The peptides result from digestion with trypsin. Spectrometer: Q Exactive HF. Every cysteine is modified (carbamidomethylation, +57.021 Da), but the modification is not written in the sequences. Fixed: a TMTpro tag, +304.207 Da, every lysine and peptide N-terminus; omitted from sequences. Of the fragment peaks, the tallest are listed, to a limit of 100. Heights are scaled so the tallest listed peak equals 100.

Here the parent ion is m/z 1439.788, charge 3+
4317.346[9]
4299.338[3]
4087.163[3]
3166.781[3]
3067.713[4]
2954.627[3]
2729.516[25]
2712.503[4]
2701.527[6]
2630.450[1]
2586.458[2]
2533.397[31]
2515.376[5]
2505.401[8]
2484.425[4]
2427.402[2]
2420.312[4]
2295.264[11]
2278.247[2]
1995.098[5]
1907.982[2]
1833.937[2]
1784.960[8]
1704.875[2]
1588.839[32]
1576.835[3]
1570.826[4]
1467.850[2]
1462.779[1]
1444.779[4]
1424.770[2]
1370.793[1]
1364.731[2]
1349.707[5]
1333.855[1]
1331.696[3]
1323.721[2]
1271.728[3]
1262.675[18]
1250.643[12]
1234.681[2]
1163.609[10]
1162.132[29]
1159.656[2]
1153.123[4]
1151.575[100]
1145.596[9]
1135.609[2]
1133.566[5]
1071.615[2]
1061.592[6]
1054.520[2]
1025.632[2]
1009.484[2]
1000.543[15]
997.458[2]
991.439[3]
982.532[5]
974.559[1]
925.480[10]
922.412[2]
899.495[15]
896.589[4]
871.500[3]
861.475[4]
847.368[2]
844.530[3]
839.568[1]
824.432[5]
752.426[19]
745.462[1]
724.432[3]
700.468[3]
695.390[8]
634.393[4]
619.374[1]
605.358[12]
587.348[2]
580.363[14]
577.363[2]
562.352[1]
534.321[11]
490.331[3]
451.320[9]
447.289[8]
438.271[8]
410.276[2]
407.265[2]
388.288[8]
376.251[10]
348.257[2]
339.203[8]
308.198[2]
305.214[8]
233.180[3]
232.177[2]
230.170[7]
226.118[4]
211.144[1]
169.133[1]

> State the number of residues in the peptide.
Length: 31 residues.

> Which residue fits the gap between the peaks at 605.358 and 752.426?
A residue mass of 147.068, that of phenylalanine (F), matches the observed gap of 147.068.

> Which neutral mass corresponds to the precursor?
4316.342 Da, i.e. (m/z − 1.00728) × 3.

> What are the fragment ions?
y1 +K 451.32; y2 +E 580.36; y3 +D 695.39; y4 +E 824.43; y5 +T 925.48; y6 +E 1054.52; y7 +P 1151.58; y8 +V 1250.64; y11 +PQL 1588.84; y13 +PV 1784.96; y15 +PL 1995.10; y16 +K 2427.40; y17 +G 2484.43; b1 +A 376.25; b2 +A 447.29; b3 +S 534.32; b4 +A 605.36; b5 +F 752.43; b6 +F 899.50; b7 +T 1000.54; b8 +Y 1163.61; b9 +V 1262.68; b10 +S 1349.71; b11 +L 1462.78; b12 +N 1576.84; b14 +QE 1833.94; b16 2+ +GK 1162.13; b17 +P 2420.31; b18 +L 2533.40; b19 +P 2630.45; b20 +V 2729.52; b22 +PQ 2954.63; b23 +L 3067.71; b24 +V 3166.78; y2-H2O 562.35; y7-H2O 1133.57; y11-H2O 1570.83; b4-H2O 587.35; b7-H2O 982.53; b8-H2O 1145.60; b10-H2O 1331.70; b11-H2O 1444.78; b16-H2O 2+ 1153.12; b18-H2O 2515.38; b20-NH3 2712.50; a1 348.26; a4 577.36; a5 724.43; a6 871.50; a8 1135.61; a9 1234.68; a18 2505.40; a20 2701.53; p 4317.35; int(PL) 211.14; int(PQ) 226.12; int(PLP) 308.20; int(PQL) 339.20; int(PLPV) 407.27; int(VPQL) 438.27; int(GK) 490.33; int(EGK) 619.37; int(PVPQLV) 634.39; int(GKPL) 700.47; whole tag 305.21

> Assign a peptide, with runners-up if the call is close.
  AASAFFTYVSLNQEGKPLPVPQLVPETEDEK [0.99]